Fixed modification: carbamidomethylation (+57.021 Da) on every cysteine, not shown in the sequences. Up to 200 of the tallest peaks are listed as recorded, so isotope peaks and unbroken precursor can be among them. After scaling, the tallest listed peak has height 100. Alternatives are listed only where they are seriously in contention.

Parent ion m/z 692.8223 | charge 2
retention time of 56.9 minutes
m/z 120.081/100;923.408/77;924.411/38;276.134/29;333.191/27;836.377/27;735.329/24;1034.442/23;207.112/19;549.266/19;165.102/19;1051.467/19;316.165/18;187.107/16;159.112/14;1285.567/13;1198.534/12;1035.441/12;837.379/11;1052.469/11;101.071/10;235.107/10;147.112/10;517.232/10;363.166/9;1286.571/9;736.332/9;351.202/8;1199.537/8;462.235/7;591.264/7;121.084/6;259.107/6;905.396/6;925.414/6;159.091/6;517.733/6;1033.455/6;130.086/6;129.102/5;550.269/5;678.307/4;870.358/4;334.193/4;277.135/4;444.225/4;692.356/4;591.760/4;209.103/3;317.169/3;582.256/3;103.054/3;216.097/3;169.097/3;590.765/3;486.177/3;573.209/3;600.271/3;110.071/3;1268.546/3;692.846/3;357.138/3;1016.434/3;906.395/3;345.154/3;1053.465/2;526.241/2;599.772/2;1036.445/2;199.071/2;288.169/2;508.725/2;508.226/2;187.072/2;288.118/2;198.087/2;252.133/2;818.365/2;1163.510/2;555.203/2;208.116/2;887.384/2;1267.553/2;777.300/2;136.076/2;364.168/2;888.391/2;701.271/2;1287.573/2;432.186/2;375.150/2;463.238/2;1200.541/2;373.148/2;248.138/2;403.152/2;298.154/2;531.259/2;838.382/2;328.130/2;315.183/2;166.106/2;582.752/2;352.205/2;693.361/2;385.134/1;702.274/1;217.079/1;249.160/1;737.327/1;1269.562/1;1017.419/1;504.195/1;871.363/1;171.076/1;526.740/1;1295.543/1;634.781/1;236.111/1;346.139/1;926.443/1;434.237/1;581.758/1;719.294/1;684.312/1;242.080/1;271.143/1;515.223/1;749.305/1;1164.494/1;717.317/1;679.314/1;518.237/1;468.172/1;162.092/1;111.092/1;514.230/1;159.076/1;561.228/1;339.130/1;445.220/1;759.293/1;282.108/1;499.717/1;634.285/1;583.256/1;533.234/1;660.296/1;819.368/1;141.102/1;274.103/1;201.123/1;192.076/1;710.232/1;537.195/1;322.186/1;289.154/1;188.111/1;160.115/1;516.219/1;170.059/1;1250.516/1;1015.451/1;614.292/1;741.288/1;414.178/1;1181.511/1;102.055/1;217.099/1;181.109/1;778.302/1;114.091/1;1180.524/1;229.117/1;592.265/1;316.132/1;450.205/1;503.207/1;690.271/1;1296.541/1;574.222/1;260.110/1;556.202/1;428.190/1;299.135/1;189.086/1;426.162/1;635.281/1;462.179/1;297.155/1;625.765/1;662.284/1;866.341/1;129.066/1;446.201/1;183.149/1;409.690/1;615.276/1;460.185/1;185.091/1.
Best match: VSFQSTGESEWK (confidence 99%)
Mods: none | Elemental formula: C61H89N15O22 | Share of listed intensity explained: 80% | Cleavages seen: 11 of 11 | Protein: Complement component 1 Q subcomponent-binding protein, mitochondrial (C1QBP, Q07021) | Species: Homo sapiens | Measured neutral mass: 1383.630 Da
Assignments: 101.071 immonium Q, 102.055 immonium E, 120.081 immonium F, 121.084 immonium F M+1, 129.102 y(1)-18, 130.086 y(1)-17, 147.112 y(1), 159.076 internal TG, 159.091 immonium W, 159.112 a(2), 160.115 a(2) M+1, 169.097 b(2)-18, 171.076 internal ST-18, 187.072 internal GE, 187.107 b(2), 188.111 b(2) M+1, 189.086 internal ST, 198.087 internal QS-18, 207.112 internal SF-28, 208.116 internal SF-28 M+1, 216.097 internal QS, 217.099 internal SF-18, 235.107 internal SF, 236.111 internal SF M+1, 248.138 internal FQ-28, 274.103 internal GES, 276.134 internal FQ, 277.135 internal FQ M+1, 288.118 internal TGE, 315.183 y(2)-18, 316.165 b(3)-18, 317.169 b(3)-18 M+1, 333.191 y(2), 334.193 y(2) M+1, 345.154 internal SFQ-18, 363.166 internal SFQ, 364.168 internal SFQ M+1, 375.150 internal STGE, 409.690 y(7)-18^2, 434.237 a(4), 444.225 b(4)-18, 462.235 b(4), 463.238 b(4) M+1, 517.232 y(9)-18^2, 517.733 y(9)-18^2 M+1, 518.237 y(9)-18^2 M+2, 526.241 y(9)^2, 526.740 y(9)^2 M+1, 531.259 b(5)-18, 549.266 b(5), 550.269 b(5) M+1, 590.765 y(10)-18^2, 599.772 y(10)^2, 600.271 y(10)^2 M+1, 634.285 y(11)-18^2, 634.781 y(11)-18^2 M+1, 635.281 y(11)-18^2 M+2, 660.296 y(5)-18, 678.307 y(5), 679.314 y(5) M+1, 684.312 precursor-17^2, 717.317 y(6)-18, 735.329 y(6), 736.332 y(6) M+1, 818.365 b(8)-18, 819.368 b(8)-18 M+1, 836.377 b(8), 837.379 b(8) M+1, 838.382 b(8) M+2, 905.396 b(9)-18, 906.395 b(9)-18 M+1, 923.408 b(9), 924.411 b(9) M+1, 925.414 b(9) M+2, 1033.455 y(9)-18, 1034.442 b(10)-18, 1035.441 b(10)-18 M+1, 1036.445 b(10)-18 M+2, 1051.467 y(9), 1052.469 y(9) M+1, 1053.465 y(9) M+2, 1180.524 y(10)-18, 1181.511 y(10)-17, 1198.534 y(10), 1199.537 y(10) M+1, 1200.541 y(10) M+2, 1267.553 y(11)-18, 1268.546 y(11)-17, 1285.567 y(11), 1286.571 y(11) M+1, 1287.573 y(11) M+2

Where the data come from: The sample is from Homo sapiens. Sample conditions: method: Q Exactive, LC-MS/MS. For these spectra the fragmentation method was HCD.